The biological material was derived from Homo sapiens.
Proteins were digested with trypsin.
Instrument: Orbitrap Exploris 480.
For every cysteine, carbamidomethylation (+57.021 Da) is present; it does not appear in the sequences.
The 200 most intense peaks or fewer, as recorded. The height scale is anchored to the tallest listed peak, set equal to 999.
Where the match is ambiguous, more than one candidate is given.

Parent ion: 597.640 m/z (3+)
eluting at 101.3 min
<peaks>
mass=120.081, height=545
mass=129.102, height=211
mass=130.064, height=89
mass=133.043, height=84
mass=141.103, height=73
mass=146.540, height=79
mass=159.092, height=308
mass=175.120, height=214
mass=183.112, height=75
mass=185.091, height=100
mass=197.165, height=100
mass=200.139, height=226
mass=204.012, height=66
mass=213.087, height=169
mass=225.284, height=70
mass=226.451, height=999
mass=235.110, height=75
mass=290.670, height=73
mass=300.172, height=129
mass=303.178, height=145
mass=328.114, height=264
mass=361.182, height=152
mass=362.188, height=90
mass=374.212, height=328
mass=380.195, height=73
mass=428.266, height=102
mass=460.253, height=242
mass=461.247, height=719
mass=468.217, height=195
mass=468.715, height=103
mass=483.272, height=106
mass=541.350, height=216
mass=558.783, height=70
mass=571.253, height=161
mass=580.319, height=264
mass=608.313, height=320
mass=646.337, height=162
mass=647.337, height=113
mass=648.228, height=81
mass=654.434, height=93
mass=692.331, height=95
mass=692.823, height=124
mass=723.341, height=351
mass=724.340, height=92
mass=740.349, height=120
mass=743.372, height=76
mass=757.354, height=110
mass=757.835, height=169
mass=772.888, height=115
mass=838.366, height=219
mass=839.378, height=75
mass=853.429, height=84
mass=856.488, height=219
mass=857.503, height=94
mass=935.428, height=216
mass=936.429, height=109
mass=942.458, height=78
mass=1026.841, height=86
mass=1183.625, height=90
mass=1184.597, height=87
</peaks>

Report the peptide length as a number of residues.
16 residues in total.

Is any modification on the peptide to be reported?
No, there is none to report.

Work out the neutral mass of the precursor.
The expression (m/z − 1.00728) × 3 evaluates to 1789.898 Da.

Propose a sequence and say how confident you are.
KWLLLSDPDDFSAGAR (prob. 0.99)

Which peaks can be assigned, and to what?
immonium F	120.081
immonium W	159.092
y1+	175.120
internal DP-CO	185.091
internal DP	213.087
internal FS	235.110
internal WL	300.172
y3+	303.178
internal DPD	328.114
y4+	374.212
b3+	428.266
y5+	461.247
y9++	468.217
y9++ iso1	468.715
b4+	541.350
y6+	608.313
b5+	654.434
y7+	723.341
y7+ iso1	724.340
y8+	838.366
b7+	856.488
y9+	935.428
y9+ iso1	936.429